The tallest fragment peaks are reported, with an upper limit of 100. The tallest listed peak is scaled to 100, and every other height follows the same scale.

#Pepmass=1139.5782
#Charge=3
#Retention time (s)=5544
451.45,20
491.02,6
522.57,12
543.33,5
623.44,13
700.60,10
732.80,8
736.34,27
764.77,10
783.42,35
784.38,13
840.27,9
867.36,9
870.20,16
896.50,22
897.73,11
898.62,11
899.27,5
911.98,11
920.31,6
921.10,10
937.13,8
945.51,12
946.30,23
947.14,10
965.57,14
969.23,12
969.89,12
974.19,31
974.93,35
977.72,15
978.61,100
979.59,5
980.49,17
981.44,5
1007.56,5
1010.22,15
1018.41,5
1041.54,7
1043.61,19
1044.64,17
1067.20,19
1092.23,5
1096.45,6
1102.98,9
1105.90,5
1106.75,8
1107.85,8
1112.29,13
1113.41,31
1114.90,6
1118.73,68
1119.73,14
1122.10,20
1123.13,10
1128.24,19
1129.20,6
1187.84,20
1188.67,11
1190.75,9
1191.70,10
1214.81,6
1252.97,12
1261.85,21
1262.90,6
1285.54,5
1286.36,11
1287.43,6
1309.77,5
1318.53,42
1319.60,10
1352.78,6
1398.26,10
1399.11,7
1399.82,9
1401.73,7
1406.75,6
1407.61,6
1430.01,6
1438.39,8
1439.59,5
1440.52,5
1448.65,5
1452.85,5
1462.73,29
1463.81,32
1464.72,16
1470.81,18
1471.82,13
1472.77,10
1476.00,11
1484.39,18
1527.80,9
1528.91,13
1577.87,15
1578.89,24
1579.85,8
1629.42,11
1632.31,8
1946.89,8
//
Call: (tmtpro)-HTGPGILSM(ox)ANAGPNTN(deam)GSQFFIC(cam)TAK(tmtpro), 50%; else (tmtpro)-HTGPGILSM(ox)ANAGPNTNGSQ(deam)FFIC(cam)TAK(tmtpro), 35%
Observed mass: 3415.713 Da
Peaks accounted for, taking the likeliest candidate: 451.45 is y1 | 623.44 is y3 | 783.42 is y4 | 896.50 is y5 | 1043.61 is y6 | 1190.75 is y7 | 1318.53 is y8 | 1462.73 is y10 | 1577.87 is y11 | 945.51 is y14^2 | 1946.89 is y15 | 974.19 is y15^2 | 543.33 is b2 | 867.36 is b6 | 980.49 is b7 | 491.02 is b7^2 | 1214.81 is b9 | 1285.54 is b10 | 1399.82 is b11 | 700.60 is b11^2 | 1470.81 is b12 | 1527.80 is b13 | 764.77 is b13^2 | 870.20 is b15^2 | 920.31 is b16^2 | 1187.84 is b21^2 | 1452.85 is b12-18 | 522.57 is y6^2 or y2 | 736.34 is b5-18 or b12^2 | 784.38 is y4 isotope | 981.44 is b7 isotope | 1319.60 is y8 isotope | 1463.81 is y10 isotope | 1471.82 is b12 isotope

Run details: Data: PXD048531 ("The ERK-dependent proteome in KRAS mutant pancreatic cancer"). In terms of species, the sample is from Homo sapiens. Sample details: material: cultured cells; health: pancreatic ductal adenocarcinoma (KRAS mutant); extract: total peptides (global proteome); multiplexed conditions: SCH772984 1 uM vs vehicle (DMSO), 1 h and 24 h; fraction: 15. Digestion of the proteins employed trypsin. These are CID spectra acquired on Orbitrap Fusion Lumos. Low-resolution MS/MS; allow 0.5 m/z on fragment masses.